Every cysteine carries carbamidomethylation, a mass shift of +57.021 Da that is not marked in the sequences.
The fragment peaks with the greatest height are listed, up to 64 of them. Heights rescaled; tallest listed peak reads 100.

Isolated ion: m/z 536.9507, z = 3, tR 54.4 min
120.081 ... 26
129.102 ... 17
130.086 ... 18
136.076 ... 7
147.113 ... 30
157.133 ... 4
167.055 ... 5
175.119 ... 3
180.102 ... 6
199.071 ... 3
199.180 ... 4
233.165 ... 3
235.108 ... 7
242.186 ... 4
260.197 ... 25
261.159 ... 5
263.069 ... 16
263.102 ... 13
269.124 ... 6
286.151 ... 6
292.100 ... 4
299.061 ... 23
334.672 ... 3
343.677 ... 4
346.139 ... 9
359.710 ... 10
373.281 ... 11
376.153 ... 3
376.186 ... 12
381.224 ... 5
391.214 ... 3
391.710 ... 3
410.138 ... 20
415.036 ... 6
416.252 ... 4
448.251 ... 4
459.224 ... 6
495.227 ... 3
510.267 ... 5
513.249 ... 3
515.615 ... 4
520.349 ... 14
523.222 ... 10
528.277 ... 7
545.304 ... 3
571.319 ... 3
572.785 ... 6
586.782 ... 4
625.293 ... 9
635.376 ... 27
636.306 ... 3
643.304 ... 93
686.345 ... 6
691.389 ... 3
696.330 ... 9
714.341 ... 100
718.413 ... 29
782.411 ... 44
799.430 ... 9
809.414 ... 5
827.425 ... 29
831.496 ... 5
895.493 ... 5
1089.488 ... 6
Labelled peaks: imm F = 120.081 | y1-H2O = 129.102 | y1-NH3 = 130.086 | y1 = 147.113 | internal FL-CO = 233.165 | internal DF-CO = 235.108 | y2-H2O = 242.186 | y2 = 260.197 | internal FL = 261.159 | internal M(+15.99)D = 263.069 | internal DF = 263.102 | b2-NH3 = 269.124 | b2 = 286.151 | y6-CH4SO²⁺ = 359.710 | y3 = 373.281 | internal LM(+15.99)D = 376.153 | internal DFL = 376.186 | b3-H2O = 381.224 | y6²⁺ = 391.710 | internal M(+15.99)DF = 410.138 | y7-CH4SO²⁺ = 416.252 | y7²⁺ = 448.251 | b4-H2O = 510.267 | parent-CH4SO³⁺ = 515.615 | y4 = 520.349 | internal LM(+15.99)DF = 523.222 | b4 = 528.277 | b5-H2O = 625.293 | y5 = 635.376 | b5 = 643.304 | a6 = 686.345 | b6-H2O = 696.330 | b6 = 714.341 | y6-CH4SO = 718.413 | y6 = 782.411 | a7 = 799.430 | b7-H2O = 809.414 | b7 = 827.425 | y7-CH4SO = 831.496 | y7 = 895.493 | b9 = 1089.488
Putative peptide: Q(+0.98)RIEDALM(+15.99)DFLLK (0.99)
PTMs: deamidation on Q1 and oxidation on M8 | Formula: C71H117N17O23S | Calculated mass: 1607.8229 Da | Residues whose order the peaks leave open: Q1-R2, I3-E4

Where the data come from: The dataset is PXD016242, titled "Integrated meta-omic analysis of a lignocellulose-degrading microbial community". The sample: organism: SEM1b microbial consortium (Ruminiclostridium thermocellum, Coprothermobacter proteolyticus, Methanothermobacter thermautotrophicus and others); material: cells from culture; medium: spruce cellulose medium; time: 23 h. enzyme=trypsin. Instrument: Q Exactive (fragmentation by HCD).